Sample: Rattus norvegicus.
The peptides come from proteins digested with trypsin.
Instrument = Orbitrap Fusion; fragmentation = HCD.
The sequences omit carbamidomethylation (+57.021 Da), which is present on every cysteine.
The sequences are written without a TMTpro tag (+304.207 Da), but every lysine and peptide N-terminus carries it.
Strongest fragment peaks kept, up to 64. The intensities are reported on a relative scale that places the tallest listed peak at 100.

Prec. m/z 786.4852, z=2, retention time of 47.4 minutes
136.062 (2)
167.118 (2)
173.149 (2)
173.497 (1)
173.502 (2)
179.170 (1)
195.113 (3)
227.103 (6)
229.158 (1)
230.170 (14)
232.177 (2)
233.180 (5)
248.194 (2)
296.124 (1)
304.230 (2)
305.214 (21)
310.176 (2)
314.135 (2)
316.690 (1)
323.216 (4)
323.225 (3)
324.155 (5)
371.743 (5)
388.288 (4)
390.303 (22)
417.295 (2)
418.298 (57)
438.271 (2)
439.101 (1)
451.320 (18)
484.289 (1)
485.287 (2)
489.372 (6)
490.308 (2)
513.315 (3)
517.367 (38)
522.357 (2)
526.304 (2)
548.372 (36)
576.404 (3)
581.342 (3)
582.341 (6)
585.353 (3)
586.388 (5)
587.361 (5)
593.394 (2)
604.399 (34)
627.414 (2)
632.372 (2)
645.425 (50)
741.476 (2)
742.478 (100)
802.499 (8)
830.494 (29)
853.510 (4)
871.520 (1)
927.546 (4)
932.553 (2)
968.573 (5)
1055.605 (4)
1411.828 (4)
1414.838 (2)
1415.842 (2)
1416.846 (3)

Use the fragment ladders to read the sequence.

Precursor (2+) at m/z 786.4852: neutral mass 1570.956 Da.

From the C-terminus, the y series, with water plus one proton (19.018) as its origin:
y1 451.320: +432.302 = K(+304.21)
y2 548.372: +97.052 = P
y3 645.425: +97.053 = P
y4 742.478: +97.053 = P
y5 871.520: +129.042 = E
y6 968.573: +97.053 = P
y7 1055.605: +87.032 = S
Last y ion to whole peptide (MH+): 516.36 = a gap that may be L/I + V, after taking off the terminal +304.21 (this step gives no order)

The b series is read from the N-terminus and starts from a proton (1.007):
b1 418.298: +417.291 = L/I with the terminal +304.21
b2 517.367: +99.069 = V
b3 604.399: +87.032 = S
b5 830.494: +226.095 = a gap that may be E + P (this step gives no order)
b6 927.546: +97.052 = P
What is left from the last b ion to MH+ less water: 626.41 = an unresolved gap

Result: LVSPEPPPK, 1570.958 Da (calculated). Note that the steps do not separate L from I.

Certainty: very strong, 99%
Marked peaks: {"int. PP-CO": 167.118, "int. PP": 195.113, "int. PE": 227.103, "int. SPE-H2O": 296.124, "cleaved tag": 305.214, "int. SPE": 314.135, "int. PEP": 324.155, "y4^2": 371.743, "a1": 390.303, "b1": 418.298, "y1": 451.320, "a2": 489.372, "b2": 517.367, "y2": 548.372, "a3": 576.404, "b3-H2O": 586.388, "b3": 604.399, "y3-H2O": 627.414, "y3": 645.425, "y4": 742.478, "a5": 802.499, "b5": 830.494, "y5-H2O": 853.510, "y5": 871.520, "b6": 927.546, "y6": 968.573, "y7": 1055.605}